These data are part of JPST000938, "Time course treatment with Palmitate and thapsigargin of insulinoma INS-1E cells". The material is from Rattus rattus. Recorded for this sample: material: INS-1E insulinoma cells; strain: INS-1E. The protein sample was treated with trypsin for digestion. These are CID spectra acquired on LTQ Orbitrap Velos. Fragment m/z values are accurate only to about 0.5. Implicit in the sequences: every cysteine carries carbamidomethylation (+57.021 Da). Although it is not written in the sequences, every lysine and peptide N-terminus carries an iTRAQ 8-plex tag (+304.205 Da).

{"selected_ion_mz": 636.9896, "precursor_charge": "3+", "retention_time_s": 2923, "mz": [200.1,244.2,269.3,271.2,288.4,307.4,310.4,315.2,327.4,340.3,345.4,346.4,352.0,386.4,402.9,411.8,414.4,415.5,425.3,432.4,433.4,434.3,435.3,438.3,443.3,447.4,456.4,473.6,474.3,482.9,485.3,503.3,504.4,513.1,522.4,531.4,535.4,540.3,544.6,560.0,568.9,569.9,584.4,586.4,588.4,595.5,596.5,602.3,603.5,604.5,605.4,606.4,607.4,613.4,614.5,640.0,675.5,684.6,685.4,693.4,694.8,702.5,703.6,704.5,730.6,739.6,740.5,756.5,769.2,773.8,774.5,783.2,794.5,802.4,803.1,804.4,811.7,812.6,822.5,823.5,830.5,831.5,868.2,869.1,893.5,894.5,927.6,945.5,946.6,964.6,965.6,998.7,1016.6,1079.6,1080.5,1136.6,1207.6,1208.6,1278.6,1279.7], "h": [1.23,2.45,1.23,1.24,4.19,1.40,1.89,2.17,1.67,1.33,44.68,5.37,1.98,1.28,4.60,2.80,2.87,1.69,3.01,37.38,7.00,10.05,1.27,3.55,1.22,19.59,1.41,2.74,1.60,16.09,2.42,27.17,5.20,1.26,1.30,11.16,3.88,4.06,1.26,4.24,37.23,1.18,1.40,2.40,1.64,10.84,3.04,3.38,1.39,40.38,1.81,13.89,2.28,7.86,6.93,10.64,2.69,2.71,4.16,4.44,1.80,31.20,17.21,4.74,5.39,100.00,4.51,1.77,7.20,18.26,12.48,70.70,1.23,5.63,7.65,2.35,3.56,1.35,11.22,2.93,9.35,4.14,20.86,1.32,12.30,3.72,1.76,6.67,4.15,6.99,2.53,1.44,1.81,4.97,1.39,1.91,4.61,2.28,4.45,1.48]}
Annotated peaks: y2+ +LR 288.4; y3+ +G 345.4; y4+ +S 432.4; y5+ +A 503.3; y7+ +AQ 702.5; y9+ +GA 830.5; y10+ +D 945.5; y11+ +A 1016.6; b1+ +E 434.3; b2+ +T 535.4; b3+ +A 606.4; b4+ +S 693.4; b5+ +E 822.5; b6+ +A 893.5; b6++ 447.4; b7+ +A 964.6; b7++ 482.9; b8+ +D 1079.6; b8++ 540.3; b9+ +G 1136.6; b9++ 568.9; b10+ +A 1207.6; b10++ 604.5; b11+ +A 1278.6; b11++ 640.0; b13++ +QA 739.6; b14++ +S 783.2; b16++ +GL 868.2; y4-H2O+ 414.4; y5-H2O+ 485.3; y6-H2O+ 613.4; y7-NH3+ 685.4; b4-H2O+ 675.5; b8-H2O++ 531.4; b10-H2O++ 595.5; y4+ isotope 433.4; b1+ isotope 435.3; y5+ isotope 504.4; b3+ isotope 607.4; y7+ isotope 703.6; b5+ isotope 823.5; y9+ isotope 831.5; b6+ isotope 894.5; b7+ isotope 965.6; b8+ isotope 1080.5; b10+ isotope 1208.6; b11+ isotope 1279.7
Match: ETASEAADGAAQASGLR
Confidence: 99%
Chemical formula: C70[13C]7H129N24[15N]O31
Calculated mass: 1907.9492 Da
Bonds covered: 16 of 16
From protein: Nucleoprotein TPR (Tpr, A0A8L2UNA6)